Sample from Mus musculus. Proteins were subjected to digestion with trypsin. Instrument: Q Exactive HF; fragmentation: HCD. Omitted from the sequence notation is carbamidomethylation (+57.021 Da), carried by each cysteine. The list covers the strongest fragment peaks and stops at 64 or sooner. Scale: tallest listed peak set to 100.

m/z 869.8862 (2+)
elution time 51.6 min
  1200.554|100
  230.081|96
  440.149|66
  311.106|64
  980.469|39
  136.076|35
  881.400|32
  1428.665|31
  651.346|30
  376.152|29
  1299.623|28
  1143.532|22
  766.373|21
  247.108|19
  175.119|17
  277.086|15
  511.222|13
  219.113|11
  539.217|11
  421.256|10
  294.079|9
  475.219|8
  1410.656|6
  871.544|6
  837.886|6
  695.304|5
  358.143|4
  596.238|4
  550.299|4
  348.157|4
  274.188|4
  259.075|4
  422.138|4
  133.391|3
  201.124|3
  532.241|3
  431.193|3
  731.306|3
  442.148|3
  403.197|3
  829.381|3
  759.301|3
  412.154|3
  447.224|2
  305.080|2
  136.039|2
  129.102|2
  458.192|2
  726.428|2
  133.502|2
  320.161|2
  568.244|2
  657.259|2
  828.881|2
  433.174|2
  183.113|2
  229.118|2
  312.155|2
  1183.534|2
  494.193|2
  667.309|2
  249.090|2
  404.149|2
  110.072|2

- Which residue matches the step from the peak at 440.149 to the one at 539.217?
  With a residue mass of 99.068, valine (V) matches the gap of 99.068.

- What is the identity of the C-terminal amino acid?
  R = arginine.

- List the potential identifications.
  YM(ox)EVGYVDDTEFVR - very high, 99%

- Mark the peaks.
  - 136.076: immonium Y
- 175.119: y1
- 201.124: internal EV-CO
- 229.118: internal EV
- 247.108: b2-CH4SO
- 249.090: internal M(ox)E-CO
- 259.075: internal M(ox)E-H2O
- 274.188: y2
- 277.086: internal M(ox)E
- 311.106: b2
- 320.161: internal VGY
- 376.152: b3-CH4SO
- 412.154: a3
- 421.256: y3
- 422.138: b3-H2O
- 433.174: internal M(ox)EVG
- 440.149: b3
- 475.219: b4-CH4SO
- 511.222: a4
- 532.241: b5-CH4SO
- 539.217: b4
- 550.299: y4
- 568.244: a5
- 596.238: b5
- 651.346: y5
- 695.304: b6-CH4SO
- 731.306: a6
- 759.301: b6
- 766.373: y6
- 837.886: prec-CH4SO++
- 881.400: y7
- 980.469: y8
- 1143.532: y9
- 1183.534: y10-NH3
- 1200.554: y10
- 1299.623: y11
- 1410.656: y12-H2O
- 1428.665: y12

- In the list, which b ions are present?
  b2, b3, b4, b5 and b6.

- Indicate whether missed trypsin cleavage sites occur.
  There are none.